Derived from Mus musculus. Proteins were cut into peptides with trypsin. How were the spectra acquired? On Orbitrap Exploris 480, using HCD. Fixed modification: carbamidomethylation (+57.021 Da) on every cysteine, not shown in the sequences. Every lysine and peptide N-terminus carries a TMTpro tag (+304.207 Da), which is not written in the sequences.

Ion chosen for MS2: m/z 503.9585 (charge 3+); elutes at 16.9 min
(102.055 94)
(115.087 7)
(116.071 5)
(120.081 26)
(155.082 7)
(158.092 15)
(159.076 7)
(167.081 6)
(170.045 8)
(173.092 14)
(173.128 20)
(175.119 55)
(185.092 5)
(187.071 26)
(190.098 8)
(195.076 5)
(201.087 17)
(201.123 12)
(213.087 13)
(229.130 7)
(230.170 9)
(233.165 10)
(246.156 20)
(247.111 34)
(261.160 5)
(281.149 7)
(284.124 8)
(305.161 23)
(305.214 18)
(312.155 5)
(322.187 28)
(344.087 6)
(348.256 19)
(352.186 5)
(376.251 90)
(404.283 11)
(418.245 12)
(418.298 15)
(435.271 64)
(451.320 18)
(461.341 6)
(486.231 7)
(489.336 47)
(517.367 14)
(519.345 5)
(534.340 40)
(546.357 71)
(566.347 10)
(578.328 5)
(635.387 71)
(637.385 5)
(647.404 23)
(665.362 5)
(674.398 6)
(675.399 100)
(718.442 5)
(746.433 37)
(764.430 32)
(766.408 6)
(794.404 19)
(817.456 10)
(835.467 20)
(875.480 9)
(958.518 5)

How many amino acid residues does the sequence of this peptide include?
11 residues in total.

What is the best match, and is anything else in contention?
ALGEAETVLFR
How sure: 99%
Alternative assignments: none

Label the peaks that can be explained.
{"102.055": "E immonium", "120.081": "F immonium", "158.092": "y1-NH3", "159.076": "int(GE-CO)", "173.092": "int(EA-CO)", "173.128": "int(TV-CO)", "175.119": "y1", "187.071": "int(GE)", "201.087": "int(EA)", "201.123": "int(TV)", "233.165": "int(LF-CO)", "261.160": "int(LF)", "305.161": "y2-NH3", "305.214": "whole tag", "322.187": "y2", "348.256": "a1", "376.251": "b1", "435.271": "y3", "461.341": "a2", "489.336": "b2", "534.340": "y4", "546.357": "b3", "635.387": "y5", "647.404": "a4", "675.399": "b4", "718.442": "a5", "746.433": "b5", "764.430": "y6", "817.456": "y7-H2O", "835.467": "y7", "875.480": "b6", "958.518": "b7-H2O"}

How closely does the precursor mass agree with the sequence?
+0.9 ppm, based on a calculated m/z of 503.9581.

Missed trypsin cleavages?
No missed sites.

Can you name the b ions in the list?
b1, b2, b3, b4, b5 and b6.

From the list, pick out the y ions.
y1, y2, y3, y4, y5, y6 and y7.